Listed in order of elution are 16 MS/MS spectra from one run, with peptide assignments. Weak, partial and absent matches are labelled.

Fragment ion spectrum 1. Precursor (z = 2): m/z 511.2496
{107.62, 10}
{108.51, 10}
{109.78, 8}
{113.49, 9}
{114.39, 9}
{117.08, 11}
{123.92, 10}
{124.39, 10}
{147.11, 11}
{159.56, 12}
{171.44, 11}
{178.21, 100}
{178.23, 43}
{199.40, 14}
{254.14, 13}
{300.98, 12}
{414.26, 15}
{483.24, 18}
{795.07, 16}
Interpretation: not identified

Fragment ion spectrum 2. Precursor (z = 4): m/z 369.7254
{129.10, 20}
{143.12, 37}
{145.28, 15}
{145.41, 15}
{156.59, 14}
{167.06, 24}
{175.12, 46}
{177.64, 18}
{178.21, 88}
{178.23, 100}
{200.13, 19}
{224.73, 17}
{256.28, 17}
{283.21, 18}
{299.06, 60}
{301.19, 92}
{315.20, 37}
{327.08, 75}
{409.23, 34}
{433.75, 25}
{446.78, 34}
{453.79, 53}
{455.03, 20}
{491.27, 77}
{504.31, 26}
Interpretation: unassigned

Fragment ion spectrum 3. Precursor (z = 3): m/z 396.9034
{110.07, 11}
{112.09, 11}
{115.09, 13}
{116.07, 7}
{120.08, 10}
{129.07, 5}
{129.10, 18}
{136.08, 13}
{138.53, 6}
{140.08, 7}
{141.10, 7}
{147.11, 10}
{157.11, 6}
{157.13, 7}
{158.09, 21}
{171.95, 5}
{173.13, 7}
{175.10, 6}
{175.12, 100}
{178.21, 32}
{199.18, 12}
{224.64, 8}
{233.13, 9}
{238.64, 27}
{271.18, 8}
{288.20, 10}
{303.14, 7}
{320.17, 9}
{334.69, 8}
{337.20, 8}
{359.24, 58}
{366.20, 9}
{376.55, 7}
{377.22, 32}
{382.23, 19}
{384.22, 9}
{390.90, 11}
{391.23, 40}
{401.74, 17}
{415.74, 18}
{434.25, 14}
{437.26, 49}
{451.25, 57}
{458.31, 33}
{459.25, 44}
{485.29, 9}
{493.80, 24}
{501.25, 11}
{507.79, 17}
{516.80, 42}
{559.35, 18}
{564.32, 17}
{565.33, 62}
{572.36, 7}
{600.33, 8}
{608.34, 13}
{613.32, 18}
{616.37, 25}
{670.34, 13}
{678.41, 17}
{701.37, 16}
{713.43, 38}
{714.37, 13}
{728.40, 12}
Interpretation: unassigned

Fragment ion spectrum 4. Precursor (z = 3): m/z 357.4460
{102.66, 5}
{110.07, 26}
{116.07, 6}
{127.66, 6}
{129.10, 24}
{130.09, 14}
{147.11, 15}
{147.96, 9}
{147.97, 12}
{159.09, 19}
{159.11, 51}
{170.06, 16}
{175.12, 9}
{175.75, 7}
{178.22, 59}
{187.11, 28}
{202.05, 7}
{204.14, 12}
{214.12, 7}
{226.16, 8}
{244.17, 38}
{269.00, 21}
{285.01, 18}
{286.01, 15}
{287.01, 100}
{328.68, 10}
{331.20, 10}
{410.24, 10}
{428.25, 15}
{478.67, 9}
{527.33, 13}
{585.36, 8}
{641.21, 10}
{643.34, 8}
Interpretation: not identified

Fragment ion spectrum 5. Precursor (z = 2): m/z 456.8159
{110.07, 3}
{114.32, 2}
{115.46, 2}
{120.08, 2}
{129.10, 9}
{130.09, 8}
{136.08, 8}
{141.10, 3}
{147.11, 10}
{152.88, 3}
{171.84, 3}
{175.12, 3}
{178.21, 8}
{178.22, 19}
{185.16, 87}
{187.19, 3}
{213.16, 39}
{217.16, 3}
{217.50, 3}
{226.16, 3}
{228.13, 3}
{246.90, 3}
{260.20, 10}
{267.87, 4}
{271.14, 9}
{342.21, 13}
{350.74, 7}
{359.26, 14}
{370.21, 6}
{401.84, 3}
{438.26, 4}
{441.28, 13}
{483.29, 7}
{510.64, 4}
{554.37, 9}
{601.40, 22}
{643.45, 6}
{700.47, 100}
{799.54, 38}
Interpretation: IVVK[GG]VLK
Confidence in the match: probable
Also possible: none
Peak annotations:
{110.07, 3} "?"
{114.32, 2} "?"
{115.46, 2} "?"
{120.08, 2} "?"
{129.10, 9} "y1-H2O"
{130.09, 8} "y1-NH3"
{136.08, 8} "?"
{141.10, 3} "?"
{147.11, 10} "y1"
{152.88, 3} "?"
{171.84, 3} "?"
{175.12, 3} "?"
{178.21, 8} "?"
{178.22, 19} "?"
{185.16, 87} "a2"
{187.19, 3} "?"
{213.16, 39} "b2"
{217.16, 3} "?"
{217.50, 3} "?"
{226.16, 3} "?"
{228.13, 3} "?"
{246.90, 3} "?"
{260.20, 10} "y2"
{267.87, 4} "?"
{271.14, 9} "?"
{342.21, 13} "int VK[GG]"
{350.74, 7} "y5++"
{359.26, 14} "y3"
{370.21, 6} "?"
{401.84, 3} "?"
{438.26, 4} "?"
{441.28, 13} "int VVK[GG]"
{483.29, 7} "?"
{510.64, 4} "?"
{554.37, 9} "b4"
{601.40, 22} "y4"
{643.45, 6} "?"
{700.47, 100} "y5"
{799.54, 38} "y6"

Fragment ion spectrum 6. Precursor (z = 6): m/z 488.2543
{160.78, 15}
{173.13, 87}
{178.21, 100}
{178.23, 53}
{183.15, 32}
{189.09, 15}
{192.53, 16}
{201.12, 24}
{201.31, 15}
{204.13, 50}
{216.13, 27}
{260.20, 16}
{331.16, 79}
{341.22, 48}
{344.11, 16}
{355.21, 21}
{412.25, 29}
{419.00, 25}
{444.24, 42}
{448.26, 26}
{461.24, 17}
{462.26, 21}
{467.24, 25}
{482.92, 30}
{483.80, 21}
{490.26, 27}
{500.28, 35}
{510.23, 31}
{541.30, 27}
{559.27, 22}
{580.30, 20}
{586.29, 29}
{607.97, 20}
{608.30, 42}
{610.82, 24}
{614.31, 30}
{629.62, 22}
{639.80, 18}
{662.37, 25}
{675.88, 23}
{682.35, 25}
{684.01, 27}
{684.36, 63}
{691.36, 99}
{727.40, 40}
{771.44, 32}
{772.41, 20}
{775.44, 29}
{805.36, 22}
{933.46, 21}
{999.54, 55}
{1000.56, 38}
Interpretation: KSDLDTSKPLSEK[GG]PITHKVEEEDGK
Confidence in the match: uncertain
Also possible: KSDLDTSK[GG]PLSEKPITHKVEEEDGK (uncertain)
The fragments leave the site open.
Peak annotations (first sequence):
{160.78, 15} "?"
{173.13, 87} "?"
{178.21, 100} "?"
{178.23, 53} "?"
{183.15, 32} "?"
{189.09, 15} "?"
{192.53, 16} "?"
{201.12, 24} "?"
{201.31, 15} "?"
{204.13, 50} "y2"
{216.13, 27} "b2"
{260.20, 16} "?"
{331.16, 79} "b3"
{341.22, 48} "?"
{344.11, 16} "?"
{355.21, 21} "?"
{412.25, 29} "?"
{419.00, 25} "?"
{444.24, 42} "b4"
{448.26, 26} "?"
{461.24, 17} "y12+++"
{462.26, 21} "?"
{467.24, 25} "y8++"
{482.92, 30} "?"
{483.80, 21} "?"
{490.26, 27} "?"
{500.28, 35} "?"
{510.23, 31} "?"
{541.30, 27} "?"
{559.27, 22} "b5"
{580.30, 20} "?"
{586.29, 29} "y10++"
{607.97, 20} "?"
{608.30, 42} "?"
{610.82, 24} "?"
{614.31, 30} "?"
{629.62, 22} "?"
{639.80, 18} "?"
{662.37, 25} "?"
{675.88, 23} "?"
{682.35, 25} "y12-H2O++"
{684.01, 27} "y17+++"
{684.36, 63} "?"
{691.36, 99} "y12++"
{727.40, 40} "?"
{771.44, 32} "?"
{772.41, 20} "b13++"
{775.44, 29} "?"
{805.36, 22} "y7"
{933.46, 21} "y8"
{999.54, 55} "?"
{1000.56, 38} "?"

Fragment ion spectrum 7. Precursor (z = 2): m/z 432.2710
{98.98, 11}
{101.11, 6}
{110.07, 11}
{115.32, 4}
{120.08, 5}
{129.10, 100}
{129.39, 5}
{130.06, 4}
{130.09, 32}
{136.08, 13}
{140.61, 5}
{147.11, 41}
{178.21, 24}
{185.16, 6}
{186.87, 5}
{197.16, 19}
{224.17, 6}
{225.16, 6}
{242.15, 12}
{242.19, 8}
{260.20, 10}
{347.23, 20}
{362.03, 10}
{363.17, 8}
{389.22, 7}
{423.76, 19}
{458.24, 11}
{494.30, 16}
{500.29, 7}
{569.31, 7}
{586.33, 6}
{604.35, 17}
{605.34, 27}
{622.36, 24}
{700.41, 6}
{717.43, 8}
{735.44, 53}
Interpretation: KLQFSLK
Confidence in the match: probable
Also possible: none
Peak annotations:
{98.98, 11} "?"
{101.11, 6} "a1"
{110.07, 11} "?"
{115.32, 4} "?"
{120.08, 5} "imm(F)"
{129.10, 100} "y1-H2O"
{129.39, 5} "?"
{130.06, 4} "?"
{130.09, 32} "y1-NH3"
{136.08, 13} "?"
{140.61, 5} "?"
{147.11, 41} "y1"
{178.21, 24} "?"
{185.16, 6} "?"
{186.87, 5} "?"
{197.16, 19} "?"
{224.17, 6} "b2-H2O"
{225.16, 6} "b2-NH3"
{242.15, 12} "int LQ"
{242.19, 8} "b2"
{260.20, 10} "y2"
{347.23, 20} "y3"
{362.03, 10} "?"
{363.17, 8} "int QFS"
{389.22, 7} "int LQF"
{423.76, 19} "precursor-NH3++"
{458.24, 11} "?"
{494.30, 16} "y4"
{500.29, 7} "b4-NH3"
{569.31, 7} "?"
{586.33, 6} "b5-H2O"
{604.35, 17} "b5"
{605.34, 27} "y5-NH3"
{622.36, 24} "y5"
{700.41, 6} "b6-NH3"
{717.43, 8} "b6"
{735.44, 53} "y6"

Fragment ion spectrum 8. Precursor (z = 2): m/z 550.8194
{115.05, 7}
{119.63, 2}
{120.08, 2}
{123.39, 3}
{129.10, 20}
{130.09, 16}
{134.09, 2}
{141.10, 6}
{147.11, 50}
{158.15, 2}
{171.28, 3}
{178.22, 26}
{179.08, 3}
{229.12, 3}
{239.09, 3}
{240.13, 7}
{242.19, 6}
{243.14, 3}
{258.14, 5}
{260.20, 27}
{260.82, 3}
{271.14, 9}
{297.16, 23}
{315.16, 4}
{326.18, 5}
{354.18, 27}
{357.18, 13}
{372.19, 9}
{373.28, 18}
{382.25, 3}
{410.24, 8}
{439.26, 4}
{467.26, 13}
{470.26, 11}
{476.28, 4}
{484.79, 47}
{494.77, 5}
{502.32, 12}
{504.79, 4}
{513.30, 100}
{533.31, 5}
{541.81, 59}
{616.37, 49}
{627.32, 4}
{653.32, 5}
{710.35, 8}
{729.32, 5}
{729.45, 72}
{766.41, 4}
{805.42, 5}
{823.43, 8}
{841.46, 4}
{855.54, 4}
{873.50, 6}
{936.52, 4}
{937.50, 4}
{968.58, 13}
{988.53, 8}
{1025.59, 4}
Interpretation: K[GG]ELNEILK
Confidence in the match: uncertain
Also possible: EK[GG]LNEILK (uncertain)
The peaks leave doubt about the order of one residue pair.
Peak annotations (first sequence):
{115.05, 7} "?"
{119.63, 2} "?"
{120.08, 2} "?"
{123.39, 3} "?"
{129.10, 20} "y1-H2O"
{130.09, 16} "y1-NH3"
{134.09, 2} "?"
{141.10, 6} "?"
{147.11, 50} "y1"
{158.15, 2} "?"
{171.28, 3} "?"
{178.22, 26} "?"
{179.08, 3} "?"
{229.12, 3} "?"
{239.09, 3} "?"
{240.13, 7} "?"
{242.19, 6} "y2-H2O"
{243.14, 3} "?"
{258.14, 5} "?"
{260.20, 27} "y2"
{260.82, 3} "?"
{271.14, 9} "?"
{297.16, 23} "?"
{315.16, 4} "?"
{326.18, 5} "?"
{354.18, 27} "b2-H2O"
{357.18, 13} "int ELN"
{372.19, 9} "b2"
{373.28, 18} "y3"
{382.25, 3} "?"
{410.24, 8} "?"
{439.26, 4} "?"
{467.26, 13} "b3-H2O"
{470.26, 11} "int LNEI"
{476.28, 4} "?"
{484.79, 47} "?"
{494.77, 5} "?"
{502.32, 12} "y4"
{504.79, 4} "?"
{513.30, 100} "?"
{533.31, 5} "?"
{541.81, 59} "precursor-H2O++"
{616.37, 49} "y5"
{627.32, 4} "?"
{653.32, 5} "?"
{710.35, 8} "?"
{729.32, 5} "?"
{729.45, 72} "y6"
{766.41, 4} "?"
{805.42, 5} "?"
{823.43, 8} "b6-H2O"
{841.46, 4} "y7-NH3"
{855.54, 4} "?"
{873.50, 6} "?"
{936.52, 4} "b7-H2O"
{937.50, 4} "b7-NH3"
{968.58, 13} "?"
{988.53, 8} "?"
{1025.59, 4} "?"

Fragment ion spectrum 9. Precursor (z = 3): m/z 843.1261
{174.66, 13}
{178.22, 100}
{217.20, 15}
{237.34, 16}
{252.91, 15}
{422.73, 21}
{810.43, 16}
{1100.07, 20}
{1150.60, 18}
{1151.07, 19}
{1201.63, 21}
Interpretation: VKTLTGK[GG]EIEIDIEPTDKVER
Confidence in the match: uncertain
Also possible: VKTLTGKEIEIDIEPTDK[GG]VER (outside chance)
The fragments leave the site open.
Peak annotations (first sequence):
{174.66, 13} "?"
{178.22, 100} "?"
{217.20, 15} "?"
{237.34, 16} "?"
{252.91, 15} "?"
{422.73, 21} "y7++"
{810.43, 16} "?"
{1100.07, 20} "y18++"
{1150.60, 18} "y19++"
{1151.07, 19} "?"
{1201.63, 21} "y10"

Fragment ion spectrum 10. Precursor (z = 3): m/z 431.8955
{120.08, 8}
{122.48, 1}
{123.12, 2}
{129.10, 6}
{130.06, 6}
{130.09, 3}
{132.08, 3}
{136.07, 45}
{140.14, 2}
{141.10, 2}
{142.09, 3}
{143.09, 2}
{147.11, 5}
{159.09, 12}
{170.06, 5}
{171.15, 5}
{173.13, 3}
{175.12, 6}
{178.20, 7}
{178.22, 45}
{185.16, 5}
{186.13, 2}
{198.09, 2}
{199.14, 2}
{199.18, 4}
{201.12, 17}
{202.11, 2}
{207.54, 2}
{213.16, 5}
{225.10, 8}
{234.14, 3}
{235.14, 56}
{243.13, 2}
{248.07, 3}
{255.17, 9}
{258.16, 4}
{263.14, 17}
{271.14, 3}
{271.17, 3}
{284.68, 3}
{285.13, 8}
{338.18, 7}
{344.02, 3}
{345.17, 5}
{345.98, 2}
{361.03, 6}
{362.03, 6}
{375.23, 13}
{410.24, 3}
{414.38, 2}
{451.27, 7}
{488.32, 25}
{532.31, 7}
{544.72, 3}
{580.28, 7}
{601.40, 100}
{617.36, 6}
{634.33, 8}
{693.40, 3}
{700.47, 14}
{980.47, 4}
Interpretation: not identified

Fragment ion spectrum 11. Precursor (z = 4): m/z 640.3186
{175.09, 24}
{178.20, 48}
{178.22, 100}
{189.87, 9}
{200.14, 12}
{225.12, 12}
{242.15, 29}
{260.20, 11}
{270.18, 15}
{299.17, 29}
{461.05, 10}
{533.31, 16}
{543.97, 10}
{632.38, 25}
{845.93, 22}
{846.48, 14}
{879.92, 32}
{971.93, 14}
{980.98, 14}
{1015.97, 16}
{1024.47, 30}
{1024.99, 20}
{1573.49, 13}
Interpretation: unidentified

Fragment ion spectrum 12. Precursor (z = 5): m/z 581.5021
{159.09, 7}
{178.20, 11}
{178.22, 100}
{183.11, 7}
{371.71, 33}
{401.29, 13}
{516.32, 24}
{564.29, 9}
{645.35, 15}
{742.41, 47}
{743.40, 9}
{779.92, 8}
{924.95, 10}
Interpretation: K[GG]QDEWIKFDDDKVSIVTPEDILR
Confidence in the match: outside chance
Also possible: KQDEWIK[GG]FDDDKVSIVTPEDILR (outside chance); KQDEWIKFDDDK[GG]VSIVTPEDILR (outside chance)
The fragments leave the site open.
Peak annotations (first sequence):
{159.09, 7} "imm(W)"
{178.20, 11} "?"
{178.22, 100} "?"
{183.11, 7} "?"
{371.71, 33} "y6++"
{401.29, 13} "y3"
{516.32, 24} "y4"
{564.29, 9} "?"
{645.35, 15} "y5"
{742.41, 47} "y6"
{743.40, 9} "?"
{779.92, 8} "?"
{924.95, 10} "b14++"

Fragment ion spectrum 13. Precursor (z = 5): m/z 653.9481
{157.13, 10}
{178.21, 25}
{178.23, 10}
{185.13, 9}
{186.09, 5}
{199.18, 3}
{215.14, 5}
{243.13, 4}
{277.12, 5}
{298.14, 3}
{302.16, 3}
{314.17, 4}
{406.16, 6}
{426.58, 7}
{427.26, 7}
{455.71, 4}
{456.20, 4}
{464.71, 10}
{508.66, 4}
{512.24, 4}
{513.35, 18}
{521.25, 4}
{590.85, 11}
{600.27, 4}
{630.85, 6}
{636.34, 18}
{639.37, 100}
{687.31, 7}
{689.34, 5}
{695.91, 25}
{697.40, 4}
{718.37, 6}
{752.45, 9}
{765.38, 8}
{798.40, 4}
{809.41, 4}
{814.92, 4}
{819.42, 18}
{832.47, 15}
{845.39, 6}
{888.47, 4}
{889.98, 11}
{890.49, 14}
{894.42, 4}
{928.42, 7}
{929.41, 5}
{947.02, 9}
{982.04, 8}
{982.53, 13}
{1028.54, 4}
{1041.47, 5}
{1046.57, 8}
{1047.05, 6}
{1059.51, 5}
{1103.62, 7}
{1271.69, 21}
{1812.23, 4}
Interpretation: no confident match

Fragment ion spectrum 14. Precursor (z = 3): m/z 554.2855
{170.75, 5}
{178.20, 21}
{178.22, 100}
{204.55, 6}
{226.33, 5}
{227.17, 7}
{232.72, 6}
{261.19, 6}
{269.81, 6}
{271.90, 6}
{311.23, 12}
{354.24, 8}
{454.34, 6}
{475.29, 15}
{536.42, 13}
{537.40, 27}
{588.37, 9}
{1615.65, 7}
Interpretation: LNEFMAGFYIITNK
Confidence in the match: uncertain
Also possible: none
Peak annotations:
{170.75, 5} "?"
{178.20, 21} "?"
{178.22, 100} "?"
{204.55, 6} "?"
{226.33, 5} "?"
{227.17, 7} "?"
{232.72, 6} "?"
{261.19, 6} "?"
{269.81, 6} "?"
{271.90, 6} "?"
{311.23, 12} "?"
{354.24, 8} "?"
{454.34, 6} "?"
{475.29, 15} "y4"
{536.42, 13} "?"
{537.40, 27} "?"
{588.37, 9} "y5"
{1615.65, 7} "?"

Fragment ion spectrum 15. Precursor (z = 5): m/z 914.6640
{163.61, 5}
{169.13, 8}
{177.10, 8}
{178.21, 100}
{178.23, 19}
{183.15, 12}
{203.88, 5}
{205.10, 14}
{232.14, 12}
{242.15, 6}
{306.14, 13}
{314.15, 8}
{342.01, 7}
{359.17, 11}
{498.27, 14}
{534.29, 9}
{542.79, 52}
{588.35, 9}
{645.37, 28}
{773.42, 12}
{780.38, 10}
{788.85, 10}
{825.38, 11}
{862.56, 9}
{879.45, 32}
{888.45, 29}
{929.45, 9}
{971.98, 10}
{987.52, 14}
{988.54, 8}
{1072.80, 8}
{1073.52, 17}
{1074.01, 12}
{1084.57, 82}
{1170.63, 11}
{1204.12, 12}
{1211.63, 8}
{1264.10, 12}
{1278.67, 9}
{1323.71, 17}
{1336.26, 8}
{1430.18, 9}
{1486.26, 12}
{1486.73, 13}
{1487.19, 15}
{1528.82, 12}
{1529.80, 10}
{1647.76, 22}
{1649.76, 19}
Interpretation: unknown

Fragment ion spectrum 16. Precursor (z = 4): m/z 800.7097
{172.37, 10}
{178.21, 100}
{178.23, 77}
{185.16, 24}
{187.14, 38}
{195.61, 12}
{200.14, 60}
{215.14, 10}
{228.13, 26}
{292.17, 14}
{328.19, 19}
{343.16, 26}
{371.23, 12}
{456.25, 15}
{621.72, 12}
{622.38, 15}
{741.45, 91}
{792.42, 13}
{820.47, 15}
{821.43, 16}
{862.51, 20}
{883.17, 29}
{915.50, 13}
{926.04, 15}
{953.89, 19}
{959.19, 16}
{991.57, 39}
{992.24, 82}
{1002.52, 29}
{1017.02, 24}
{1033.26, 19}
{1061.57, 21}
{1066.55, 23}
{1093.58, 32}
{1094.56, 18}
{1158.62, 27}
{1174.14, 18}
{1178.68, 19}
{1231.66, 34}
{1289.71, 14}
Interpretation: NIDLVYKYIVQKLYGFPYKIPAVVVEK
Confidence in the match: uncertain
Also possible: none
Peak annotations:
{172.37, 10} "?"
{178.21, 100} "?"
{178.23, 77} "?"
{185.16, 24} "?"
{187.14, 38} "?"
{195.61, 12} "?"
{200.14, 60} "a2"
{215.14, 10} "?"
{228.13, 26} "b2"
{292.17, 14} "?"
{328.19, 19} "int DLV"
{343.16, 26} "b3"
{371.23, 12} "y7++"
{456.25, 15} "b4"
{621.72, 12} "?"
{622.38, 15} "?"
{741.45, 91} "y7"
{792.42, 13} "?"
{820.47, 15} "b20+++"
{821.43, 16} "?"
{862.51, 20} "?"
{883.17, 29} "?"
{915.50, 13} "?"
{926.04, 15} "y16++"
{953.89, 19} "?"
{959.19, 16} "?"
{991.57, 39} "y25+++"
{992.24, 82} "?"
{1002.52, 29} "?"
{1017.02, 24} "?"
{1033.26, 19} "?"
{1061.57, 21} "?"
{1066.55, 23} "?"
{1093.58, 32} "?"
{1094.56, 18} "?"
{1158.62, 27} "?"
{1174.14, 18} "?"
{1178.68, 19} "?"
{1231.66, 34} "?"
{1289.71, 14} "?"

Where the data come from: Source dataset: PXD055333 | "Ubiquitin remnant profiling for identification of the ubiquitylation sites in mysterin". The sample derives from Homo sapiens. Digestion protease: trypsin. Recorded with HCD fragmentation (instrument: Orbitrap Fusion Lumos).